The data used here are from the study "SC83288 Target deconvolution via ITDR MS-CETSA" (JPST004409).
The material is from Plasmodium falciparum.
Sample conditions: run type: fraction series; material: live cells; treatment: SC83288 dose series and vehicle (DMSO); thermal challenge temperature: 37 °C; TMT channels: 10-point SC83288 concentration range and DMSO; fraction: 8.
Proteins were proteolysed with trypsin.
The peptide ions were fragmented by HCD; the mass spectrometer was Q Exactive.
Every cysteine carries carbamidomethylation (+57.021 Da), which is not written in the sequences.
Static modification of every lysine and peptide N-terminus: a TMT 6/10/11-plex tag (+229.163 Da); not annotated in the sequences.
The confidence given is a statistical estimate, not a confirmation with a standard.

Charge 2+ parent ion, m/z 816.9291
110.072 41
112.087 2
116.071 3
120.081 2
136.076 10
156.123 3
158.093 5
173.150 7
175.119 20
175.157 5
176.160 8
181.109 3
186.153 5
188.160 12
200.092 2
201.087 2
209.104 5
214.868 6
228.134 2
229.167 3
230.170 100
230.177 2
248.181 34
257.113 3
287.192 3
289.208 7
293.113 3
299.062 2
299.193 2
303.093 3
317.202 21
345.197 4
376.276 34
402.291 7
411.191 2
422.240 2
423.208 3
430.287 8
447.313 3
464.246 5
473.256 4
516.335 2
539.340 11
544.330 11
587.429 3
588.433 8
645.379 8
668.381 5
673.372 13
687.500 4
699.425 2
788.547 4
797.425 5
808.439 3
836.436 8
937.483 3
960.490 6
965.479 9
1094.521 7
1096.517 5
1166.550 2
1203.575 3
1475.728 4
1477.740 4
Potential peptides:
#1 SLNEYEEYK (confidence 0.99)
Monoisotopic mass: 1631.8448 Da; Error: -0.7 ppm; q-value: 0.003
Peaks accounted for: imm(Y) 136.08 | whole tag 230.17 | a1+ 289.21 | b1+ 317.20 | y1+ 376.28 | a2+ 402.29 | b2+ 430.29 | a3+ 516.34 | y2+ 539.34 | b3+ 544.33 | a4+ 645.38 | y3+ 668.38 | b4+ 673.37 | y4+ 797.43 | a5+ 808.44 | b5+ 836.44 | a6+ 937.48 | y5+ 960.49 | b6+ 965.48 | b7+ 1094.52 | y7+ 1203.58